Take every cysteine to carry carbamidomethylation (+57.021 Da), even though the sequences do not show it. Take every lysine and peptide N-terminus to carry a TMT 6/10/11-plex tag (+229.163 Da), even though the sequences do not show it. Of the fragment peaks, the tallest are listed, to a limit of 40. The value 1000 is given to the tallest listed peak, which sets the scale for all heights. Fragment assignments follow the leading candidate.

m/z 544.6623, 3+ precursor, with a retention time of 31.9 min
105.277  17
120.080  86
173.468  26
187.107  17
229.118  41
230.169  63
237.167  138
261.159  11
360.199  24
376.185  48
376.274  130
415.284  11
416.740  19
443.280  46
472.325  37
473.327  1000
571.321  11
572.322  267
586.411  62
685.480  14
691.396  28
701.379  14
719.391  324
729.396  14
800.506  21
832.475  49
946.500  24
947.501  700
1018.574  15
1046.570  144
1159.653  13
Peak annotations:
- y1 +K, 376.274
- y2 +P, 473.327
- y2 2+, 237.167
- y3 +I, 586.411
- y4 +V, 685.480
- y5 +D, 800.506
- b3 +GGV, 443.280
- b4 +E, 572.322
- b5 +F, 719.391
- b6 +L, 832.475
- b7 +D, 947.501
- b8 +V, 1046.570
- b9 +I, 1159.653
- b5-H2O, 701.379
- a3, 415.284
- a5, 691.396
- a8, 1018.574
- int VE, 229.118
- int FL, 261.159
- int VEF, 376.185
- Imm-F, 120.080
- tag ion, 230.169
Peptide candidates:
#1 GGVEFLDVIPK, 99%
Calculated mass: 1630.9700 Da
Precursor mass error: -3.0 ppm
Intensity explained: 95%
Backbone bonds with an ion: 8 of 10
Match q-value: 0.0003
Protein match: Phenylacetyl-CoA ligase-like protein (CTHT_0008210, G0RZZ9)
Residues: 541-551

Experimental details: The analysed material came from Thermochaetoides thermophila. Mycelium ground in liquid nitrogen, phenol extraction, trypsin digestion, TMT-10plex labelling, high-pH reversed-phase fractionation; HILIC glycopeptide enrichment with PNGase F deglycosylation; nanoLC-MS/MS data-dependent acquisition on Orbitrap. Experimental condition: strain: CGMCC 3.17990; material: mycelium; medium: CCM medium; time: 3 days growth; temperature: 30, 50 and 55 °C mixed in one TMT set; fraction: 6. Peptides were generated by digestion with trypsin. Acquired on Q Exactive Plus with HCD.